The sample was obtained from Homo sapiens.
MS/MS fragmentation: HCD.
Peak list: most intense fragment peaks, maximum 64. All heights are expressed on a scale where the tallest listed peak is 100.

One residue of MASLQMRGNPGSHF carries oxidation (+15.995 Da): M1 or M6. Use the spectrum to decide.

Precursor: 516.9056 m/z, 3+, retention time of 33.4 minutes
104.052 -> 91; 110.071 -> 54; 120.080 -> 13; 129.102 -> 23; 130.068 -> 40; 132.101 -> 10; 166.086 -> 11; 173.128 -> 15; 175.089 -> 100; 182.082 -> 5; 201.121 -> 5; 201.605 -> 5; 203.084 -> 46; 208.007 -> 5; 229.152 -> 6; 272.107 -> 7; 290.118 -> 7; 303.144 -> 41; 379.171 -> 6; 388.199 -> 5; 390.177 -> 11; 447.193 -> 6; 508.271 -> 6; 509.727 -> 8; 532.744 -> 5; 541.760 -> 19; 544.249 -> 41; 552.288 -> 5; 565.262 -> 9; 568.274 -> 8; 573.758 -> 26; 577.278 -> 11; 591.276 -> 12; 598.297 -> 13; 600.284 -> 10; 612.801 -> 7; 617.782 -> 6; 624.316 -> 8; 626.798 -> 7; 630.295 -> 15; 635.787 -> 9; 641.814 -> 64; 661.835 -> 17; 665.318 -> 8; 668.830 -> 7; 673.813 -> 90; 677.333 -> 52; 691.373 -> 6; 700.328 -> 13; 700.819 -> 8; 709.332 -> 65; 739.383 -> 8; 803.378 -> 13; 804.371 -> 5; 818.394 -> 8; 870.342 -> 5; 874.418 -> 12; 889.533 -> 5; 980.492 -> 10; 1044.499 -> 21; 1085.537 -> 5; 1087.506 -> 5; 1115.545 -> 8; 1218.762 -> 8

Judged by b2+ at 203.084, y12++ at 673.813 and y13++ at 709.332, the fit is to M6 and not to M1. Site: M6. Peptide: MASLQM(ox)RGNPGSHF.

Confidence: 99%
Matched peaks:
M immonium 104.052
H immonium 110.071
F immonium 120.080
y1+ 166.086
SL-CO internal 173.128
a2+ 175.089
SL internal 201.121
b2+ 203.084
b3-H2O+ 272.107
b3+ 290.118
y2+ 303.144
PGSH internal 379.171
y3+ 390.177
y4+ 447.193
y9++ 509.727
y10-CH4SO++ 541.760
y5+ 544.249
y10++ 573.758
y11-CH4SO++ 598.297
y11++ 630.295
y12-CH4SO++ 641.814
y12++ 673.813
y13-CH4SO++ 677.333
y13-H2O++ 700.328
y13-NH3++ 700.819
y13++ 709.332